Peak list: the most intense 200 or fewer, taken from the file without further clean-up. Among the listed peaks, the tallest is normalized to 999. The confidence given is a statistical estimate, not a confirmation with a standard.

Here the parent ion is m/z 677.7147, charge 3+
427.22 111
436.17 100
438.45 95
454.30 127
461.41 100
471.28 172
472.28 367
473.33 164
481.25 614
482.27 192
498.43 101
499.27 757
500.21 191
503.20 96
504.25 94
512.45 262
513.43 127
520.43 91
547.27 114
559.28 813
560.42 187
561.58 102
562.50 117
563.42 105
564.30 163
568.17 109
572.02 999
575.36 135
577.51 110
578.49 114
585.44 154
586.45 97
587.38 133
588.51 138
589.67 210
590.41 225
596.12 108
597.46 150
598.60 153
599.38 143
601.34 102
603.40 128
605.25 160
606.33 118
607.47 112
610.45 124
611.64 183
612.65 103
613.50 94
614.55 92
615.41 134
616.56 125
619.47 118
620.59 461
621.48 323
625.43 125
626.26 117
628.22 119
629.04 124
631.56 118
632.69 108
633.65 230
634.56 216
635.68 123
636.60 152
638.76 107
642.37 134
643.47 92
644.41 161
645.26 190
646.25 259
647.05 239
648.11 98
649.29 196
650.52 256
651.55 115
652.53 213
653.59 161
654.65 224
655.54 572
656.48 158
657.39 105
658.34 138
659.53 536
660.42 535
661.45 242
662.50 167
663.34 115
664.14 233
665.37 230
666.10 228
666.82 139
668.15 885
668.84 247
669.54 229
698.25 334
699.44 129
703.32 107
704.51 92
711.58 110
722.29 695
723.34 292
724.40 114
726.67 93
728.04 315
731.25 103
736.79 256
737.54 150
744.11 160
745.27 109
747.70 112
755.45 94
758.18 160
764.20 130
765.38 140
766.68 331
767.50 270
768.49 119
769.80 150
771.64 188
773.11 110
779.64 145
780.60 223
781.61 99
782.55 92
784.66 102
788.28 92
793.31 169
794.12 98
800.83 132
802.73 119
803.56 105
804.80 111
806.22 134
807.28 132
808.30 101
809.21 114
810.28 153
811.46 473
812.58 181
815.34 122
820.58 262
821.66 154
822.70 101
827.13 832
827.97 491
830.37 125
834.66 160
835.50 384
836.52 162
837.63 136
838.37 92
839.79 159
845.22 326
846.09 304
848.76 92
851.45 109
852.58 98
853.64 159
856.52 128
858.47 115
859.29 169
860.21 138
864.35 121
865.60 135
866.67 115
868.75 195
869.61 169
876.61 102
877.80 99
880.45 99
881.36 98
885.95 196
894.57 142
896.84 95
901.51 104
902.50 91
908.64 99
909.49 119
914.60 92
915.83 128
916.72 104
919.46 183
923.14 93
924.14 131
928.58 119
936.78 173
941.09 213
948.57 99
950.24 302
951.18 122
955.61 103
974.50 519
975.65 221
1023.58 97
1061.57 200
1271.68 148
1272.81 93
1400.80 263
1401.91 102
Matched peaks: y4 at 472.28, b5-H2O at 481.25, b5 at 499.27, b5 13C at 500.21, y5 at 559.28, y5 13C at 560.42, b12²⁺ at 655.54, y6 at 722.29, y6 13C at 723.34, b13-H2O²⁺ at 728.04, b14²⁺ at 780.60, y7 at 835.50, y7 13C at 836.52, b8 at 856.52, y8 at 948.57, b17²⁺ at 950.24, b9 at 955.61
Top hit: GLNTIPLFVQLLYSPIEN
Estimated probability: 75%
Alternatives: -
Measured neutral mass: 2030.122 Da

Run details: The analysed material came from Homo sapiens. Sample details: strain: HEK293T; material: cells, streptavidin pull-down of biotinylated proteins; genotype: BioID-CTNNB1 fusion, transient; treatment: biotin; dose: 50 µM biotin; time: 18 h biotin labelling; medium: DMEM with 10% fetal bovine serum. The peptides come from proteins digested with trypsin. Mass spectrometer LTQ Orbitrap Velos, fragmentation CID. The fragment scans are low resolution (about ±0.5 m/z).